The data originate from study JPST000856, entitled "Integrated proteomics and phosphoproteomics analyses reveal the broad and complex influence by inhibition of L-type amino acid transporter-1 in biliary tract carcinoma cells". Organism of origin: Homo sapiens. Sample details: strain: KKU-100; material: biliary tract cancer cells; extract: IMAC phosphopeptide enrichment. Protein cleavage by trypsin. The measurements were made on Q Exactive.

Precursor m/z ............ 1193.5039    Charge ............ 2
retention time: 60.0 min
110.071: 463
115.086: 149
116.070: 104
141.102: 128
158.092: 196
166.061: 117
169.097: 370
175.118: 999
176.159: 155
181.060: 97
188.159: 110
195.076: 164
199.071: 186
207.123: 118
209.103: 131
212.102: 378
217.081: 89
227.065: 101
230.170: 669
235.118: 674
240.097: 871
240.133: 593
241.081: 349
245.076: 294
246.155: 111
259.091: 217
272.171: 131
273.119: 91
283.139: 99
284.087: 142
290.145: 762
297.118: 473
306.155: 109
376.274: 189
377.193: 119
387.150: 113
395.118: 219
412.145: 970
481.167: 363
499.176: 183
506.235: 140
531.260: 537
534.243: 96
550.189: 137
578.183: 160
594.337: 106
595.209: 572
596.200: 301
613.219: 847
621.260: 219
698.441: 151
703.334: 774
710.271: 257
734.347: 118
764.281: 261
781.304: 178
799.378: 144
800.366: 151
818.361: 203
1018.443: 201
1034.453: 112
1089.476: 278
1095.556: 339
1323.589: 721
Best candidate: (ac)-S(ph)QGDSNPAAIPHAAEDIQGDDR
Confidence: 0.98
Mass error: +2.6 ppm
Share of listed intensity explained: 65%
Bond coverage: 7 of 21
Protein: Platelet-activating factor acetylhydrolase IB subunit alpha2 (PAFAH1B2, P68402)
Residues: 2-23
Measured neutral mass: 2384.993 Da
Residues the ladder does not order: S1-I10, P11-H12, A14-E15, I17-D20
Assigned peaks:
110.071: immonium H
141.102: internal PA-CO
158.092: y1-NH3+
169.097: internal PA
175.118: y1+
207.123: internal PH-CO
209.103: internal HA
212.102: internal NP
217.081: internal ED-CO
227.065: internal ED-H2O
235.118: internal PH
240.097: b2-H3PO4+
240.133: internal PAA
245.076: internal ED
273.119: y2-NH3+
283.139: internal NPA
290.145: y2+
297.118: b3-H3PO4+
306.155: internal PHA
377.193: internal PHAA
387.150: internal AAED
412.145: b4-H3PO4+
499.176: b5-H3PO4+
506.235: internal PHAAE
613.219: b6-H3PO4+
621.260: internal PHAAED
703.334: y6+
710.271: b7-H3PO4+
781.304: b8-H3PO4+
818.361: y7+
1018.443: y9+
1089.476: y10+
1323.589: y12+